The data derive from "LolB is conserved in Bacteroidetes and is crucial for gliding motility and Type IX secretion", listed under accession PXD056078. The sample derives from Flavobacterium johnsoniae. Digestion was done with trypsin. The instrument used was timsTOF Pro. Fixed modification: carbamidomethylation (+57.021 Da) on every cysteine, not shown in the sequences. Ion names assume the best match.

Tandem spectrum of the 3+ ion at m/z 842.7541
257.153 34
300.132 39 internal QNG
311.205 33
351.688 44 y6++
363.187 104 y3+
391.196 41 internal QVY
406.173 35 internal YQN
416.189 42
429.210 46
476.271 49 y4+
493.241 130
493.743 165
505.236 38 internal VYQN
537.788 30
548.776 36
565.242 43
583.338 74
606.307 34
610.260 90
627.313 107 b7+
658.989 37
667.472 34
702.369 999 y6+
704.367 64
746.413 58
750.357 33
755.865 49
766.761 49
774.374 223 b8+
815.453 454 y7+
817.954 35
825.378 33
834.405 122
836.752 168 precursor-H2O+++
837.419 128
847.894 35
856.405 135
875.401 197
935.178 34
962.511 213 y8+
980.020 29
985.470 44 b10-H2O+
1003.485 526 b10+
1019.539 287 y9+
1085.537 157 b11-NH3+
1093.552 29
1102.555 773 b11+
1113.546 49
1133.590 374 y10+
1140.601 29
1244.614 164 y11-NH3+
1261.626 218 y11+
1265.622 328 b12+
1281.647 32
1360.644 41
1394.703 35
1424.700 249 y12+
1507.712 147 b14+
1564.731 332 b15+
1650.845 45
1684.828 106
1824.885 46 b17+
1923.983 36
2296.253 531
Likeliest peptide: LPNGSGTFTQVYQNGFLPEIESK
Reliability: high
Modified residues: none
Formula: C114H172N28O37
Matched intensity: 69%
Bonds covered: 12 of 22
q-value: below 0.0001
Protein match: Iron complex outermembrane recepter protein (SAMN05444388_101451, A0A1M5GK54)
Order not fixed by the main ion series: L1-T7, T9-Q10, P18-E19, E21-K23